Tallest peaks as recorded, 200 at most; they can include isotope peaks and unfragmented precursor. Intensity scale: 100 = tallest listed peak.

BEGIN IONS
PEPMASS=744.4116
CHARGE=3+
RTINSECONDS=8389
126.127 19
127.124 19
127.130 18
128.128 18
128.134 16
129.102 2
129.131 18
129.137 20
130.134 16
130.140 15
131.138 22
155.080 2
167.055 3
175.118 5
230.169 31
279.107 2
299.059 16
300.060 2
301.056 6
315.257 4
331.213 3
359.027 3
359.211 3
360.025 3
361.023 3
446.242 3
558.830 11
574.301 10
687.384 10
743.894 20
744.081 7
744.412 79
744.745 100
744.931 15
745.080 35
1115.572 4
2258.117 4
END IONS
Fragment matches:
y1 +R	175.118
y3^2+ +K[+229.1629]E	331.213
y7^2+	558.830
b1 +[+229.1629]-E	359.211
b2 +S	446.242
b3 +Q	574.301
b4 +L	687.384
b8	1115.572
precursor^3+	744.412
tag ion	230.169
tag reporter	126.127
tag reporter	127.124
tag reporter	127.130
tag reporter	128.128
tag reporter	128.134
tag reporter	129.131
tag reporter	129.137
tag reporter	130.134
tag reporter	130.140
tag reporter	131.138
precursor^3+ isotope	744.745
precursor^3+ 2nd isotope	745.080
Possible identities:
1. [+229.1629]-ESQLLEADLQVDK[+229.1629]ER (prob. 99%)
Modified residues: a TMT 6/10/11-plex tag on the N-terminus and a TMT 6/10/11-plex tag on K13
Calculated mass: 2230.2211 Da
Share of listed intensity explained: 84%
Cleavages seen: 7 of 14
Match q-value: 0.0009
Residues the ladder does not order: L5-D8, L9-D12, K13-E14

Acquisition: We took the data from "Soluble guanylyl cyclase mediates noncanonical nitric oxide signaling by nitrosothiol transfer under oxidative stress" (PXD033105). The study's record names Mus musculus and Rattus norvegicus. Digestion: trypsin. The experiment used Q Exactive HF as its mass spectrometer.